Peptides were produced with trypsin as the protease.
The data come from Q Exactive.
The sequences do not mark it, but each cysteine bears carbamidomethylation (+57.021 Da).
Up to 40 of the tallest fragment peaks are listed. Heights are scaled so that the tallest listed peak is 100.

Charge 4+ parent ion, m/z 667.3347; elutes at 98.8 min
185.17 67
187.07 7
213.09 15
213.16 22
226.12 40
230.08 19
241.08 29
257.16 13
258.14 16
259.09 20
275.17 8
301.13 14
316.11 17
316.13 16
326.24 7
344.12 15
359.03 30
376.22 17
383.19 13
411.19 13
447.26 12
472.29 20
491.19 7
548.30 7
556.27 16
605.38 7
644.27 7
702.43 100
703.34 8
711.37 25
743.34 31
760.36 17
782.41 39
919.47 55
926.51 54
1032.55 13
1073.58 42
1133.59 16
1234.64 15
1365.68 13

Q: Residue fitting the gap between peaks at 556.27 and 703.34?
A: The gap equals 147.07 and corresponds to phenylalanine (F), which has a residue mass of 147.07.

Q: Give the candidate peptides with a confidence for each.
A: VINDNFGIEEGLMTTIHAYTATQK - 99%

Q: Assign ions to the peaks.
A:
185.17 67 a2
187.07 7 int(EG)
213.09 15 ?
213.16 22 b2
226.12 40 ?
230.08 19 int(ND)
241.08 29 int(EE-H2O)
257.16 13 y2-H2O
258.14 16 y2-NH3
259.09 20 int(EE)
275.17 8 y2
301.13 14 ?
316.11 17 int(EEG)
316.13 16 ?
326.24 7 ?
344.12 15 int(NDN)
359.03 30 ?
376.22 17 y3
383.19 13 y7-NH3^2+
411.19 13 ?
447.26 12 y4
472.29 20 ?
491.19 7 int(NDNF)
548.30 7 y5
556.27 16 b5
605.38 7 ?
644.27 7 ?
702.43 100 ?
703.34 8 b6
711.37 25 y6
743.34 31 b7-NH3
760.36 17 b7
782.41 39 y7
919.47 55 y8
926.51 54 ?
1032.55 13 y9
1073.58 42 ?
1133.59 16 y10
1234.64 15 y11
1365.68 13 y12
Apparently also in the isolation window: SLIRPFPDFPQPGILFR [z=3] - y5 605.38, y6 702.43, b8 926.51, b9 1073.58